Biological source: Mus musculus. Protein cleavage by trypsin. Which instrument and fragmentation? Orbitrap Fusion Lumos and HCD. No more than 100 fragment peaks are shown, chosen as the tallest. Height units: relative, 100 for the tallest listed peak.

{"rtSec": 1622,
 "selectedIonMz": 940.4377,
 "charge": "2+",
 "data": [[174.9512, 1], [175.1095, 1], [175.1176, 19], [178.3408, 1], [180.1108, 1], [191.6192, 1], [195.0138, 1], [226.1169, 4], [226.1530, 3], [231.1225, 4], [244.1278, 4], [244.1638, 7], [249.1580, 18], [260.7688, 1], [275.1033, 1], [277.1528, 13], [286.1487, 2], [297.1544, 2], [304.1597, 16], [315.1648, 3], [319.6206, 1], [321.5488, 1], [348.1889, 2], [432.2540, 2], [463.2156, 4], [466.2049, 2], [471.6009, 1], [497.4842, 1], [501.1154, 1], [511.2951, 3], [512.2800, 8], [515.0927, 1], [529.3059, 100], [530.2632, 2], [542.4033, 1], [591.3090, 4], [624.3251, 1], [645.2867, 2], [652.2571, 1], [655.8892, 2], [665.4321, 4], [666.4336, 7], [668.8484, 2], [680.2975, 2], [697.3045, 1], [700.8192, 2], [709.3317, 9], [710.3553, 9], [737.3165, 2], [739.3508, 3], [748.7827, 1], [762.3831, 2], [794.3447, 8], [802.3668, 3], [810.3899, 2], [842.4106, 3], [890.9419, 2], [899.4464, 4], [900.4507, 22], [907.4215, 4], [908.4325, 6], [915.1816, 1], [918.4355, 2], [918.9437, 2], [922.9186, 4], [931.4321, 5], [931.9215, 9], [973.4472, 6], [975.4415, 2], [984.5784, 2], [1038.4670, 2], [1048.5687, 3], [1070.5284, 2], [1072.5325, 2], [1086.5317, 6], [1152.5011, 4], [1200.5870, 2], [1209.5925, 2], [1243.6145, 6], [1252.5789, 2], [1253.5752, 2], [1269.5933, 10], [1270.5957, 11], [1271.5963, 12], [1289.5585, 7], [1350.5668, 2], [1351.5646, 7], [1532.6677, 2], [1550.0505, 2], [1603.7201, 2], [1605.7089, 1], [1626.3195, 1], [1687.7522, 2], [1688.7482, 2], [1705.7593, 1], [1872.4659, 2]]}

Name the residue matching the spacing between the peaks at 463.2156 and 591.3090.
The residue matching the gap of 128.0934 is lysine (K), residue mass 128.0950.

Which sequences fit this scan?
YIADKHNMLGGC[+47.9847]PKER
Match probability: 0.90

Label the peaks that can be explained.
y1 = 175.1176; PK internal = 226.1530; DK internal = 244.1278; a2 = 249.1580; b2 = 277.1528; y2-H2O = 286.1487; y2 = 304.1597; ADK internal = 315.1648; b3 = 348.1889; y3 = 432.2540; b4 = 463.2156; y4-H2O = 511.2951; y4-NH3 = 512.2800; y4 = 529.3059; b5 = 591.3090; y11^2 = 645.2867; y5 = 680.2975; y12-NH3^2 = 700.8192; y12^2 = 709.3317; b6-H2O = 710.3553; y6 = 737.3165; y7 = 794.3447; y14^2 = 802.3668; b7 = 842.4106; y8 = 907.4215; p-H2O^2 = 931.4321; p-NH3^2 = 931.9215; b8 = 973.4472; y9 = 1038.4670; b9 = 1086.5317; y10 = 1152.5011; b11 = 1200.5870; y11 = 1289.5585; b12 = 1351.5646; y13 = 1532.6677; y14 = 1603.7201; b15-H2O = 1687.7522; b15-H2O isotope = 1688.7482; b15 = 1705.7593

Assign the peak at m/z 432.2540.
m/z: 432.2540 | Ion: y3 | Description: the last 3 residues (KER), charge 1+

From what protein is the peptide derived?
Glutathione S-transferase class-mu 26 kDa isozyme (P08515, Schistosoma japonicum), residues 74 to 89.

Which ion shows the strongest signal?
m/z 529.3059 = y4; the last 4 residues (PKER), charge 1+.